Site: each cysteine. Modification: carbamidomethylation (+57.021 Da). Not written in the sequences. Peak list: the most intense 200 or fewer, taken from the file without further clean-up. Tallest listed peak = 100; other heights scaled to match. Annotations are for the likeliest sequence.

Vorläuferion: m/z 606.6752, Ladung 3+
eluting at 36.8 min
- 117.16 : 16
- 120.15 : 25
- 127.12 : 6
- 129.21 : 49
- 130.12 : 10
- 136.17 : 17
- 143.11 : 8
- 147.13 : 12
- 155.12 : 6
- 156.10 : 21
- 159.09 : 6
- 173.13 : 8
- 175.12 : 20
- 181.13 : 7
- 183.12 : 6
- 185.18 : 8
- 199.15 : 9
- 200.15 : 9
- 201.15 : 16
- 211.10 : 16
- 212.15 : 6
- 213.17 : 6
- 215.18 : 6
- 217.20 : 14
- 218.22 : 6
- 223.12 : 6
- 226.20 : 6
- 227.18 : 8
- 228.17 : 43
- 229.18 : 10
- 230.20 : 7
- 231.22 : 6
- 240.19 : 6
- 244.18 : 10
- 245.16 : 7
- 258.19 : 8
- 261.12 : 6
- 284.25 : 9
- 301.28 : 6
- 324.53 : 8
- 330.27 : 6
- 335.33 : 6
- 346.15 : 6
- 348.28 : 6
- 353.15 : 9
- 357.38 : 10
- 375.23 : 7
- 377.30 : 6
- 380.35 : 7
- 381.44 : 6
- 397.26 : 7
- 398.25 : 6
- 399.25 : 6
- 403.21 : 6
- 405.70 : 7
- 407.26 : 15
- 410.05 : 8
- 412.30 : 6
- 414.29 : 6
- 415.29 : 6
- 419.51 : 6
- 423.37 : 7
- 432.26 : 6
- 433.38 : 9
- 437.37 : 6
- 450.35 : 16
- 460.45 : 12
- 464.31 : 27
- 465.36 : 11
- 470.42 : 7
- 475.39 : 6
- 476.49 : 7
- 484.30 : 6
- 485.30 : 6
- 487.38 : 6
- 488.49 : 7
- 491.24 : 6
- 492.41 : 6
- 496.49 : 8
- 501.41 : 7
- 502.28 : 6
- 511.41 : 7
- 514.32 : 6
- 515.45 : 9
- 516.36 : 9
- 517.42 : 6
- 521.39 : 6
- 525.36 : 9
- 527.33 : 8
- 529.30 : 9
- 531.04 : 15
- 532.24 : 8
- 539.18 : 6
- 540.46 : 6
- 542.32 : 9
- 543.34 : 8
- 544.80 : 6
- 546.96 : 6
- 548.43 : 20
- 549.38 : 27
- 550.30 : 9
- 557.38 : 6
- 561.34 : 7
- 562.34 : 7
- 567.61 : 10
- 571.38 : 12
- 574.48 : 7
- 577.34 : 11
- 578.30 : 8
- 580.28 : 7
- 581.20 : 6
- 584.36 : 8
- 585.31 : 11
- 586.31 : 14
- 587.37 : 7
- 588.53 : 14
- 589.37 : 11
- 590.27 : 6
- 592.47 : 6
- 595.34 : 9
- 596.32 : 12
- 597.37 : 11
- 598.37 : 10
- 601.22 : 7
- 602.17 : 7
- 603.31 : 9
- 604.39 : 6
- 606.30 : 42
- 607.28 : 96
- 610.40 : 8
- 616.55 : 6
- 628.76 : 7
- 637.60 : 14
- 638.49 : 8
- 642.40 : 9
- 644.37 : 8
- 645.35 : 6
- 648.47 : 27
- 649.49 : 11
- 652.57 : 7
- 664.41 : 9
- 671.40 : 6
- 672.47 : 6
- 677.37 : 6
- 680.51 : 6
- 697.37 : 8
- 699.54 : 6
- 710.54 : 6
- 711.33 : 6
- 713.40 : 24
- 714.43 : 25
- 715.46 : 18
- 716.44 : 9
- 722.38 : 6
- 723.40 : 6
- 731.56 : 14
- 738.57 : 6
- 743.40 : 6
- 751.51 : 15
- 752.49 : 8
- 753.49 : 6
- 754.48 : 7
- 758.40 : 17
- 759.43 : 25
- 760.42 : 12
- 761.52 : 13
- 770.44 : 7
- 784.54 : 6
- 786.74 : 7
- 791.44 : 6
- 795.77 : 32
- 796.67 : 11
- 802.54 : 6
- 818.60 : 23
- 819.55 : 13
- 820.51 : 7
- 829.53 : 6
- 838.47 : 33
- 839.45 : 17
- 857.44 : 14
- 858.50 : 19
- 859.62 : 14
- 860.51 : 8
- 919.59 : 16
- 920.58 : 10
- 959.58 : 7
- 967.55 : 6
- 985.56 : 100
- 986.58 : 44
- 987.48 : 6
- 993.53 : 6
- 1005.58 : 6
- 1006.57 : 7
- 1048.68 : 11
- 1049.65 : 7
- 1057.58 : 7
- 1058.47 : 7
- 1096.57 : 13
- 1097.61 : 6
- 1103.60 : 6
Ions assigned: 120.15 = imm(F), 175.12 = y1, 201.15 = a2, 211.10 = b2-H2O, 357.38 = b3, 414.29 = b4, 450.35 = y3 or b8++, 460.45 = y8++, 529.30 = b5 or b10++, 549.38 = y4, 550.30 = y4 13C, 642.40 = b6, 648.47 = y5, 649.49 = y5 13C, 731.56 = y13++, 758.40 = b14++, 761.52 = y6, 770.44 = b7, 795.77 = y14++, 818.60 = y7, 819.55 = y7 13C, 919.59 = y8, 920.58 = y8 13C, 1048.68 = y9, 1049.65 = y9 13C, 1057.58 = b10
Candidates:
* VEKGDLQETGLVVFKR, probability 99%
PTMs: none
Calculated mass: 1817.0047 Da
Share of listed intensity explained: 17%
Bond coverage: 12 of 15
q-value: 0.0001
Measured neutral mass: 1817.004 Da
Order not shown by the fragments: V1-E2, D5-L6, V13-F14

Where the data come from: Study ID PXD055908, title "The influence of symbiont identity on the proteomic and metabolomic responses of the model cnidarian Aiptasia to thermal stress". The sample analysed here came from Exaiptasia diaphana. Host fraction separated from symbionts by centrifugation, freeze-dried; proteins from metabolite-extraction pellet by filter-aided prep (SDC, reduction, alkylation, trypsin), C18 desalting; nanoLC C18 gradient, Orbitrap Fusion Lumos DDA top-20 HCD, ion-trap MS2. Sample details: material: host tissue fraction (symbionts removed). Proteolytic enzyme: trypsin. Data were collected with HCD fragmentation on Orbitrap Fusion Lumos. Low-resolution MS/MS; allow 0.5 m/z on fragment masses.